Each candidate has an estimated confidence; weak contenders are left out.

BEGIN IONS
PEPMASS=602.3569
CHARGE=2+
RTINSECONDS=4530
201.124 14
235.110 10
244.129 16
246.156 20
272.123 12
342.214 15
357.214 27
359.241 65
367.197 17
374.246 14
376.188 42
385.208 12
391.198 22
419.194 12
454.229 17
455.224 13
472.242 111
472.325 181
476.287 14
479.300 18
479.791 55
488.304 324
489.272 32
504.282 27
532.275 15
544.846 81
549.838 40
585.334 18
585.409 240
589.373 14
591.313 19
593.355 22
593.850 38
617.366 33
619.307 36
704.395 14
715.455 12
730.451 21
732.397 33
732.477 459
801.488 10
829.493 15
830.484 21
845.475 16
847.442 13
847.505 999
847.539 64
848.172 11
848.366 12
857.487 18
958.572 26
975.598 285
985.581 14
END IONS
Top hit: DIKDFLLIAR (confidence 0.99)
Modifications: none; Chemical formula: C56H94N14O15; Matched intensity: 88%; Bond coverage: 8 of 9; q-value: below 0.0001; Residues whose order the peaks leave open: A9-R10
Fragment ions: y7 (847.505), y6 (732.477), y8++ (488.304), y8 (975.598), y5 (585.409), y4 (472.325), b4 (472.242), y9++ (544.846), y3 (359.241), internal DFL (376.188), precursor-NH3++ (593.850), b5 (619.307), b6 (732.397), internal DFLL (489.272), b3 (357.214), internal IKDF (504.282), b8 (958.572), precursor-H2O++ (593.355), internal KDF (391.198), y7-NH3 (830.484), y2 (246.156), a5 (591.313), y8-H2O++ (479.300), b4-H2O (454.229), internal KD (244.129), b7 (845.475), y7-H2O (829.493), y3-NH3 (342.214), a2 (201.124), internal FLL (374.246), a6 (704.395), y6-NH3 (715.455)

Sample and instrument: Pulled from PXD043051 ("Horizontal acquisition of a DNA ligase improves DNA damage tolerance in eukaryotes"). Species: Adineta vaga. Conditions of this sample: material: whole animal soluble protein extract. Proteins were digested with trypsin. Acquisition was done on timsTOF Pro.